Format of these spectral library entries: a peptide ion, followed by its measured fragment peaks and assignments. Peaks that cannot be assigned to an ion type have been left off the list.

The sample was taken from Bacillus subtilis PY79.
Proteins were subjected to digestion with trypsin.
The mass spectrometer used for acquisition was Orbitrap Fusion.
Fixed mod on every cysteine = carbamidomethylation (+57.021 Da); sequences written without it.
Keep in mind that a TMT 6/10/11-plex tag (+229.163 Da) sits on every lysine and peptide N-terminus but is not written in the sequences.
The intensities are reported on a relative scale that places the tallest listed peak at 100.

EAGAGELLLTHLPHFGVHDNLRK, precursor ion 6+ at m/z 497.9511
110.072 21 H immonium
120.081 36 F immonium
230.171 38 whole tag
352.199 14 internal LTH
359.213 18 b1
376.277 29 y1
430.251 17 b2
487.273 49 b3
530.315 7 a4
558.310 11 b4
615.332 13 b5
744.374 12 b6
759.505 15 y4
1011.588 15 y6
1167.679 31 y8
1314.747 59 y9
1451.809 35 y10
1548.862 100 y11
Confidence: 99%